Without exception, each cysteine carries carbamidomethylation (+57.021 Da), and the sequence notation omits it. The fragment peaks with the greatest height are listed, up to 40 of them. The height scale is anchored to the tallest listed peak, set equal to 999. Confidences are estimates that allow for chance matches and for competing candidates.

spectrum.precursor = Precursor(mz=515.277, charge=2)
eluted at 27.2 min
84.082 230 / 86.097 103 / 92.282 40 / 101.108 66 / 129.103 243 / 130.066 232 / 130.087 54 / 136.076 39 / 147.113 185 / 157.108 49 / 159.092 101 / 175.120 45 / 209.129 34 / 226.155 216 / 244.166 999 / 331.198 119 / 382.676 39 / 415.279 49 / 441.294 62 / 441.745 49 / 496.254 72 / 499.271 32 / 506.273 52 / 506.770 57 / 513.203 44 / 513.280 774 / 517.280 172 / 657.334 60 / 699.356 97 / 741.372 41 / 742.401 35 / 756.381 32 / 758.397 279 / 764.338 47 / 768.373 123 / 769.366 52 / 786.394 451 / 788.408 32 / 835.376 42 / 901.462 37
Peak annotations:
* 84.082 = immonium K-NH3
* 86.097 = immonium L/I
* 101.108 = immonium K
* 129.103 = y1-H2O
* 130.087 = y1-NH3
* 147.113 = y1
* 159.092 = immonium W
* 226.155 = y2-H2O
* 244.166 = y2
* 331.198 = y3
* 496.254 = b5-NH3
* 499.271 = y4-H2O
* 506.273 = precursor-H2O²⁺
* 506.770 = precursor-NH3²⁺
* 513.280 = b5
* 517.280 = y4
* 699.356 = b6
* 758.397 = a7
* 768.373 = b7-H2O
* 769.366 = b7-NH3
* 786.394 = b7
Rank 1: RGAIDWSPK - almost certain, 99%
PTMs: none; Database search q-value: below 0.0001

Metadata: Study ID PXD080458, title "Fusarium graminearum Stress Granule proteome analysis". The specimen is from Fusarium graminearum. Conditions of this sample: extract: stress granule-enriched fraction. Protein digestion was performed with trypsin. Acquisition was done on Q Exactive.